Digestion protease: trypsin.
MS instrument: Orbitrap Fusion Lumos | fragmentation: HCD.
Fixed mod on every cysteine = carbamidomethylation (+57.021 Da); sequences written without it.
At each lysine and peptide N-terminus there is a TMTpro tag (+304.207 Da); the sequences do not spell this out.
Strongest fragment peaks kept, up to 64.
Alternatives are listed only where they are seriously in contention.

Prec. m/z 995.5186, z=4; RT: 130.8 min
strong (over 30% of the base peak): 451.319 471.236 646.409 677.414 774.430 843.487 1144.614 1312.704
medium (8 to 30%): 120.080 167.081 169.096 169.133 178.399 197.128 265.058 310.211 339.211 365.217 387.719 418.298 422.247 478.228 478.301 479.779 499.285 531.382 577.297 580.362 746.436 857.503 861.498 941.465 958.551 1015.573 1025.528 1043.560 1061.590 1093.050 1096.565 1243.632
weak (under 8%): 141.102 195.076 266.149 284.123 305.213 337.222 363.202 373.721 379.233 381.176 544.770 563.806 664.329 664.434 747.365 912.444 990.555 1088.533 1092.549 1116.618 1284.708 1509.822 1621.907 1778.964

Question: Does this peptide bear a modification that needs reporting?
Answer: Yes: phosphorylation on S29.

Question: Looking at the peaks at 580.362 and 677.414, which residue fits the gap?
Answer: The interval measures 97.052 and matches proline (P), residue mass 97.053.

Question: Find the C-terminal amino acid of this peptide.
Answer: Lysine (K).

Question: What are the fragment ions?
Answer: {"y1 +K": 451.32, "y2 +E": 580.36, "y3 +P": 677.41, "y3++": 339.21, "y5 +PS(ph)": 941.47, "y5++": 471.24, "y6 +F": 1088.53, "y6++": 544.77, "y17++": 1092.55, "b1 +I": 418.30, "b2 +L": 531.38, "b3 +D": 646.41, "b5 +PN": 857.50, "b6 +T": 958.55, "b7 +G": 1015.57, "b8 +E": 1144.61, "b10 +PA": 1312.70, "b13 +PVL": 1621.91, "y4-H3PO4": 746.44, "y4-H3PO4++": 373.72, "y5-H3PO4": 843.49, "y5-H3PO4++": 422.25, "y6-H3PO4": 990.56, "y7-H3PO4": 1061.59, "y11-H3PO4": 1509.82, "y17-H3PO4++": 1043.56, "a8": 1116.62, "a10": 1284.71, "int(PA-CO)": 141.10, "int(PA)": 169.10, "int(PV-CO)": 169.13, "int(PV)": 197.13, "int(PS(ph))": 265.06, "int(PAP)": 266.15, "int(GEP)": 284.12, "int(PVL)": 310.21, "int(PPPA)": 363.20, "int(PAPV)": 365.22, "int(PPAD)": 381.18, "int(PPPAD)": 478.23, "int(PAPVL)": 478.30, "int(PPPADV)": 577.30, "immonium F": 120.08, "tag ion": 305.21, "y17++ isotope": 1093.05}

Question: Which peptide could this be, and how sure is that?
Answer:
1. ILDPNTGEPAPVLSSPPPADVSTFLAFPS(ph)PEK - 0.99

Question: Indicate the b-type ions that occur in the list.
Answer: b1, b2, b3, b5, b6, b7, b8, b10 and b13.

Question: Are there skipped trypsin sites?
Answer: The peptide contains none.

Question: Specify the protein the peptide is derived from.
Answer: Ran GTPase-activating protein 1 (RANGAP1, P46060), residues 414 to 445.